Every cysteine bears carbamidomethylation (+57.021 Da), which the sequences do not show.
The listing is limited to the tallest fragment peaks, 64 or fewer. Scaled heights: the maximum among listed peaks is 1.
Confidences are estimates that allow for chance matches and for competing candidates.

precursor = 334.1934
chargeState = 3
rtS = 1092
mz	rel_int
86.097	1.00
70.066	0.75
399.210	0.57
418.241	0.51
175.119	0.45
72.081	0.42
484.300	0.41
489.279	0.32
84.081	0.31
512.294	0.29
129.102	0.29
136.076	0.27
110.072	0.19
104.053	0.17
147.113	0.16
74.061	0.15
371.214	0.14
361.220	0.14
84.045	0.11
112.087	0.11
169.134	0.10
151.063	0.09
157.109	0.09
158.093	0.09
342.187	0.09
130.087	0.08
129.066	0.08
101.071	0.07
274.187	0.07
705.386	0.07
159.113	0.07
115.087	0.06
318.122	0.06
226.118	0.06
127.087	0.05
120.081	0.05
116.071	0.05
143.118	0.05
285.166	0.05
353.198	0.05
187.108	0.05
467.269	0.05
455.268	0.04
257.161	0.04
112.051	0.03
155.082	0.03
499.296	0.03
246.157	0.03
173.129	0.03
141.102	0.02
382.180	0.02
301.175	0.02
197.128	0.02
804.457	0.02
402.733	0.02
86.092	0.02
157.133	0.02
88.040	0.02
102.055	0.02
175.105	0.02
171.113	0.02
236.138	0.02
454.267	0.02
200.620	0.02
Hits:
1) RQGGLAGSVR: secure
Calculated mass: 999.5574 Da | Share of listed intensity explained: 60% | Bonds covered: 8 of 9 | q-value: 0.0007 | Source protein: Caveolae-associated protein 3 (CAVIN3, Q969G5) | Location: 49-58 | Measured neutral mass: 999.558 Da
Peak identities:
m/z 175.119: y1
m/z 274.187: y2
m/z 361.220: y3
m/z 418.241: y4
m/z 489.279: y5
m/z 285.166: b2
m/z 342.187: b3
m/z 399.210: b4
m/z 512.294: b5
m/z 157.109: y1-H2O
m/z 158.093: y1-NH3
m/z 257.161: y2-NH3
m/z 200.620: y4-H2O++
m/z 236.138: y5-H2O++
m/z 382.180: b4-NH3
m/z 371.214: a4
m/z 484.300: a5
m/z 129.066: internal AG
m/z 143.118: internal GL-CO
m/z 159.113: internal SV-CO
m/z 171.113: internal GL
m/z 187.108: internal SV
m/z 72.081: V immonium
m/z 84.045: Q-NH3 immonium
m/z 86.097: L/I immonium
m/z 101.071: Q immonium
m/z 112.087: R-NH3 immonium

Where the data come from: The specimen is from Homo sapiens. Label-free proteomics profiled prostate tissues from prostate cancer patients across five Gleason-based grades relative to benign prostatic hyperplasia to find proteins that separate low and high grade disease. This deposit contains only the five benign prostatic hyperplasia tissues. Digestion protease: trypsin. Instrument: Q Exactive; fragmentation: HCD.